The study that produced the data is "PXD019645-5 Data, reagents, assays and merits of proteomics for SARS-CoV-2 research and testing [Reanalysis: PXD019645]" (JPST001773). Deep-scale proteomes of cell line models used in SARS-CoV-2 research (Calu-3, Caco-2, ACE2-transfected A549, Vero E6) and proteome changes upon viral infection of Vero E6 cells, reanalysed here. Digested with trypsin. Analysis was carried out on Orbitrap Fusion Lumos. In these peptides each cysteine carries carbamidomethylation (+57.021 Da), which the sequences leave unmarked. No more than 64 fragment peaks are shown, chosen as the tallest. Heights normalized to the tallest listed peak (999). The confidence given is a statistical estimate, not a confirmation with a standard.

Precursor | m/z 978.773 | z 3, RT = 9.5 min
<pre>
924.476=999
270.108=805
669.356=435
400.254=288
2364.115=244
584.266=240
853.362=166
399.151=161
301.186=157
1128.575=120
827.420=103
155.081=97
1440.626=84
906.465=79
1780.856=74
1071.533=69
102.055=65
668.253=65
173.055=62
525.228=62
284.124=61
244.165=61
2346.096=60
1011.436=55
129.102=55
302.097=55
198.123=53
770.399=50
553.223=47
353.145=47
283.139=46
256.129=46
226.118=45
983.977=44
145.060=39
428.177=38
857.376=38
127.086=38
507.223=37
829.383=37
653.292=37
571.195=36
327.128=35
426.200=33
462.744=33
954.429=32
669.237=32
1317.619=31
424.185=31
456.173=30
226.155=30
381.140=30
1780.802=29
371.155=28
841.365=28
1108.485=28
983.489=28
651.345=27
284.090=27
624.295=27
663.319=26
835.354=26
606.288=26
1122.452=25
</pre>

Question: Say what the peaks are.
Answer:
  102.06 immonium E
  127.09 internal PG-CO
  129.10 y1-H2O
  145.06 a2
  155.08 internal PG
  173.06 b2
  198.12 internal PQ-CO
  226.12 internal PQ
  226.16 y2-H2O
  244.17 y2
  256.13 internal TGP
  270.11 internal PGD
  283.14 internal GPQ
  284.09 b3-H2O
  284.12 internal GEP
  301.19 y3
  302.10 b3
  327.13 internal GDPG
  371.16 a4
  381.14 b4-H2O
  399.15 b4
  400.25 y4
  424.19 internal PGDPG
  426.20 internal PGDVG
  428.18 a5
  456.17 b5
  462.74 y10(2+)
  525.23 internal PGDTGP
  553.22 internal PGDPGE
  571.20 b6
  584.27 internal PGEDGK
  651.35 y7-H2O
  668.25 b7
  669.36 y7
  770.40 y8
  827.42 y9
  906.47 y10-H2O
  924.48 y10
  983.49 y21(2+)
  1071.53 y11
  1128.58 y12
  1780.86 y19
  2346.10 y25-H2O
  2364.12 y25

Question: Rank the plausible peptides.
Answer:
* DGEPGDPGEDGKPGDTGPQGFPGTPGDVGPK | 0.99

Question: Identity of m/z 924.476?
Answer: Assignment for m/z 924.476: y10, i.e. the last 10 residues (PGTPGDVGPK), charge 1+.

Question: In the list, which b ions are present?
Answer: b2, b3, b4, b5, b6 and b7.

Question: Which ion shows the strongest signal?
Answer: Peak m/z 924.476 -> y10: the last 10 residues (PGTPGDVGPK), charge 1+.

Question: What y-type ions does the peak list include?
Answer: y2, y3, y4, y7, y8, y9, y10, y11, y12, y19, y21 and y25.